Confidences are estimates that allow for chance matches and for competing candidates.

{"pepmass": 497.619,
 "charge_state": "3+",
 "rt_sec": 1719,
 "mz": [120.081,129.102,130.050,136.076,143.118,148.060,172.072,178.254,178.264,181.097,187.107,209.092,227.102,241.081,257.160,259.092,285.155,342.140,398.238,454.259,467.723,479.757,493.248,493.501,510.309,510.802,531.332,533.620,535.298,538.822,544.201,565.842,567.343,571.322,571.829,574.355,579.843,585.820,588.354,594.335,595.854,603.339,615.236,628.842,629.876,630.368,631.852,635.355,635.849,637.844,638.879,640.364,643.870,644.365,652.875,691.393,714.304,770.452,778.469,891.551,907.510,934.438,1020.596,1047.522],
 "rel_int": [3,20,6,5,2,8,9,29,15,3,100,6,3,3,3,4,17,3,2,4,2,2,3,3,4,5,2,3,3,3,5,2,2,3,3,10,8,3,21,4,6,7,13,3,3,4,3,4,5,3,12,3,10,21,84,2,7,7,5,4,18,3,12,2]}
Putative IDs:
  NGLIHRKTVGVEPA	secure
Modified residues: none | Chemical formula: C65H111N21O19 | Calculated mass: 1489.8365 Da | Bond coverage: 9 of 13 | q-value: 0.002
Marked peaks: 187.107: y2; 172.072: b2; 285.155: b3; 398.238: b4; 535.298: b5; 691.393: b6; 510.309: b9(2+); 538.822: b10(2+); 588.354: b11(2+); 652.875: b12(2+); 579.843: b11-17(2+); 643.870: b12-18(2+); 644.365: b12-17(2+); 257.160: a3; 209.092: internal EP-18; 227.102: internal EP

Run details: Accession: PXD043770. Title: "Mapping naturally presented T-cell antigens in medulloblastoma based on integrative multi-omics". Species: Homo sapiens. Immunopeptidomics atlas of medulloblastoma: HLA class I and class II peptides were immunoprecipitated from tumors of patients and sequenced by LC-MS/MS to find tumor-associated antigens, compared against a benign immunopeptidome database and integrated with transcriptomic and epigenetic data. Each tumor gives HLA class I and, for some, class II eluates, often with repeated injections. Recorded for this sample: material: brain tumor tissue; clinical group: medulloblastoma; extract: HLA class II immunoprecipitation (Tü39 and L243). The peptides were measured without protease digestion. Note that the data were acquired on Orbitrap Fusion Lumos with HCD fragmentation.